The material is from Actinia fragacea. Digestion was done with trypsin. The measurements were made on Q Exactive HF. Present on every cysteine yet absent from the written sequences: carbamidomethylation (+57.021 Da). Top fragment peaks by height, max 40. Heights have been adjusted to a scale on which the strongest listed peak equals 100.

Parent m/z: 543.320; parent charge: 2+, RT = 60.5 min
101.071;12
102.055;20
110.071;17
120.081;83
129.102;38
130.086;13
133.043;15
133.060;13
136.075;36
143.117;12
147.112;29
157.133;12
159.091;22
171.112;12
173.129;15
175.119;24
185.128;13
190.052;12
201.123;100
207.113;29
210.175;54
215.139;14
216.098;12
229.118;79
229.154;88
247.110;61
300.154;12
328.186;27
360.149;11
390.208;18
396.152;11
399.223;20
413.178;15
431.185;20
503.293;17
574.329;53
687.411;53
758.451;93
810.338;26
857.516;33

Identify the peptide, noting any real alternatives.
DLVALALSQR
Estimated confidence: confident
Could also be: none

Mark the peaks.
101.071: imm(Q) | 143.117: internal VA-28 | 157.133: internal AL-28 | 171.112: internal VA | 175.119: y1 | 185.128: internal AL | 201.123: a2 | 216.098: internal SQ | 229.118: b2 | 328.186: b3 | 390.208: y3 | 399.223: b4 | 503.293: y4 | 574.329: y5 | 687.411: y6 | 758.451: y7 | 857.516: y8

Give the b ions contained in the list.
b2, b3 and b4.

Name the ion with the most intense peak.
m/z 201.123 is a2: the first 2 residues (DL), charge 1+, minus CO.

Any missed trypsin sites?
No missed cleavages.